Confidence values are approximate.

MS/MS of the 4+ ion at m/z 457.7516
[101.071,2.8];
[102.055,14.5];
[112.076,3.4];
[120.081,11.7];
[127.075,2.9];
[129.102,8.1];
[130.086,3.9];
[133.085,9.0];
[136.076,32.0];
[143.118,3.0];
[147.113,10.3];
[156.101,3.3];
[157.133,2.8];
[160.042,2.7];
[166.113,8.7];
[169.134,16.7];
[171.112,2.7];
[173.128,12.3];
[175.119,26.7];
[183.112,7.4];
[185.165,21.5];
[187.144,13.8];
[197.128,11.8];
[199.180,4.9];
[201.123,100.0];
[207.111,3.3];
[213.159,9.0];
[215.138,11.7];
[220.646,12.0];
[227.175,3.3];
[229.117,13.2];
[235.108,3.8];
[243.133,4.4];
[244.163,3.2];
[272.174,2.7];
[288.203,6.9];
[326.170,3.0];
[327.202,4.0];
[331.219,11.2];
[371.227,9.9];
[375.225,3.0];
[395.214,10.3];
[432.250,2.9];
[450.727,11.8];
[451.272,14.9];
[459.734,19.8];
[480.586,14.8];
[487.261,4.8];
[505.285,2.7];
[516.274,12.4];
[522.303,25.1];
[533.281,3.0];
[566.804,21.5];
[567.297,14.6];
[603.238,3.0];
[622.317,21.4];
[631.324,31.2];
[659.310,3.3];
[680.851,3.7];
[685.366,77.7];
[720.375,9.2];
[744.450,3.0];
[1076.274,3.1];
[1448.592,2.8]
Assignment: VLGTPVETIELTEDRR
P(correct): 99%
Precursor error: +1.9 ppm
Explained intensity: 33%
Bonds covered: 10 of 15
Source protein: Multifunctional protein CAD (CAD, P27708)
Residues: 501-516
Species: Homo sapiens
Ions assigned:
[101.071,2.8] [?];
[102.055,14.5] [Imm-E];
[112.076,3.4] [?];
[120.081,11.7] [?];
[127.075,2.9] [?];
[129.102,8.1] [?];
[130.086,3.9] [?];
[133.085,9.0] [?];
[136.076,32.0] [?];
[143.118,3.0] [?];
[147.113,10.3] [?];
[156.101,3.3] [?];
[157.133,2.8] [?];
[160.042,2.7] [?];
[166.113,8.7] [y2++];
[169.134,16.7] [?];
[171.112,2.7] [?];
[173.128,12.3] [?];
[175.119,26.7] [y1+];
[183.112,7.4] [?];
[185.165,21.5] [a2+];
[187.144,13.8] [?];
[197.128,11.8] [?];
[199.180,4.9] [?];
[201.123,100.0] [?];
[207.111,3.3] [?];
[213.159,9.0] [b2+];
[215.138,11.7] [?];
[220.646,12.0] [?];
[227.175,3.3] [?];
[229.117,13.2] [?];
[235.108,3.8] [?];
[243.133,4.4] [?];
[244.163,3.2] [?];
[272.174,2.7] [?];
[288.203,6.9] [?];
[326.170,3.0] [internal PVE];
[327.202,4.0] [?];
[331.219,11.2] [y2+];
[371.227,9.9] [b4+];
[375.225,3.0] [?];
[395.214,10.3] [y6++];
[432.250,2.9] [?];
[450.727,11.8] [y7-H2O++];
[451.272,14.9] [?];
[459.734,19.8] [y7++];
[480.586,14.8] [?];
[487.261,4.8] [?];
[505.285,2.7] [?];
[516.274,12.4] [y8++];
[522.303,25.1] [?];
[533.281,3.0] [?];
[566.804,21.5] [y9++];
[567.297,14.6] [?];
[603.238,3.0] [?];
[622.317,21.4] [y10-H2O++];
[631.324,31.2] [y10++];
[659.310,3.3] [y5-NH3+];
[680.851,3.7] [y11++];
[685.366,77.7] [?];
[720.375,9.2] [y12-H2O++];
[744.450,3.0] [?];
[1076.274,3.1] [?];
[1448.592,2.8] [?]

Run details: The sample was prepared from Homo sapiens. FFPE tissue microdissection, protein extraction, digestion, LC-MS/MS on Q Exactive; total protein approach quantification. Proteolysis was carried out with trypsin. Spectra were acquired by HCD fragmentation.